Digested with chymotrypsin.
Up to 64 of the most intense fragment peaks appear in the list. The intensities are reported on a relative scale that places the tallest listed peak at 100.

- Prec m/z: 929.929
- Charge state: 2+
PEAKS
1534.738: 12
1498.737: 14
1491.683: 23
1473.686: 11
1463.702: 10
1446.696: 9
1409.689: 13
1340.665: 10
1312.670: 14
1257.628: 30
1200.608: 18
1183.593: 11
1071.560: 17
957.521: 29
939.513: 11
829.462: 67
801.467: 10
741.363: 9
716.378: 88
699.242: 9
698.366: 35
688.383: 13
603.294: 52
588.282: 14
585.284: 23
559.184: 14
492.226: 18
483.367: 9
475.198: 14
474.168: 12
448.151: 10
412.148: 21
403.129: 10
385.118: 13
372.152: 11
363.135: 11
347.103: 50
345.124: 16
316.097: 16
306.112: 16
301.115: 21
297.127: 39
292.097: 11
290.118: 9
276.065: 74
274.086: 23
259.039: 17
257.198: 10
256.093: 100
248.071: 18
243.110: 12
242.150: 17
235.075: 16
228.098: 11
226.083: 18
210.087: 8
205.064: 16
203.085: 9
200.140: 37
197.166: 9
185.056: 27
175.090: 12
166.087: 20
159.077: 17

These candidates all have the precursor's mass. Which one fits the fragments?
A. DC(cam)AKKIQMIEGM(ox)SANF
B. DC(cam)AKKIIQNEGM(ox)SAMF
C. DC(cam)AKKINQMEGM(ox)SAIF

DC(cam)AKKIIQNEGM(ox)SAMF, candidate B. Per candidate, the matched b and y ions number 6 for A, 13 for B and 6 for C.

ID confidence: 99%
Assignments: y1 at 166.087 | y2 at 297.127 | b2 at 276.065 | b3 at 347.103 | b4 at 475.198 | b5 at 603.294 | b6 at 716.378 | b7 at 829.462 | b8 at 957.521 | b9 at 1071.560 | b10 at 1200.608 | b11 at 1257.628 | b13 at 1491.683 | b5-H2O at 585.284 | b6-H2O at 698.366 | b8-H2O at 939.513 | b12-CH4SO at 1340.665 | b13-H2O at 1473.686 | b14-CH4SO at 1498.737 | a2 at 248.071 | a6 at 688.383 | a7 at 801.467 | a13 at 1463.702 | internal-SA at 159.077 | internal-AM-CO at 175.090 | internal-AK at 200.140 | internal-AM at 203.085 | internal-GM(ox) at 205.064 | internal-M(ox)S at 235.075 | internal-IQ at 242.150 | internal-QN at 243.110 | internal-KK at 257.198 | internal-GM(ox)S-H2O at 274.086 | internal-SAM at 290.118 | internal-GM(ox)S at 292.097 | internal-NEG at 301.115 | internal-M(ox)SA at 306.112 | internal-GM(ox)SA at 363.135 | internal-QNE at 372.152 | internal-NEGM(ox) at 448.151 | internal-KKII at 483.367